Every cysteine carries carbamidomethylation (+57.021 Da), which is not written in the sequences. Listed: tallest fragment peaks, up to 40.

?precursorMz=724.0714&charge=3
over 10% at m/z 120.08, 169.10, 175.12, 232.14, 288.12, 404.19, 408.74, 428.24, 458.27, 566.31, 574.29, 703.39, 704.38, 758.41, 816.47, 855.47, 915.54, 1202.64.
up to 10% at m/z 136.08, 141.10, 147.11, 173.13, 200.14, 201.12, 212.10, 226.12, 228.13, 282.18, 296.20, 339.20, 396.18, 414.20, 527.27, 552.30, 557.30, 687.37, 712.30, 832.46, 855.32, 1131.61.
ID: AHPQGLVLVTDAIPALGLGN(+0.98)GR [99%]
Molecular formula: C96H160N28O29 | Monoisotopic mass: 2169.1906 Da | Mass error: +0.8 ppm | Matched intensity: 81% | Backbone bonds with an ion: 12 of 21 | Source protein: N-acetylglucosamine-6-phosphate deacetylase (AMDHD2, Q9Y303) | Location: 284-305 | Stretches of unproven order: A1-V7, T10-D11, G17-L18, G19-N20
Fragment matches: internal PA-CO 141.10; internal PA 169.10; internal VT-CO 173.13; y1 175.12; internal VT 201.12; internal PQ 226.12; internal GLG 228.13; y2 232.14; internal AIP 282.18; internal TDA 288.12; internal PALG 339.20; y4 404.19; b8^2+ 408.74; y9^2+ 428.24; b9^2+ 458.27; b11-H2O^2+ 557.30; b11^2+ 566.31; y6 574.29; y7 687.37; b7 703.39; y8 758.41; b8 816.47; y9 855.47; b9 915.54; b11 1131.61; b12 1202.64

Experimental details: The biological source of the sample is Homo sapiens. The sample: material: prostate tissue, FFPE radical prostatectomy; method: Super-SILAC spike-in standard, Q Exactive; extract: whole cell protein extract, FASP digest, SAX fractionation. Enzyme used for proteolysis: trypsin. Fragmentation mode: HCD.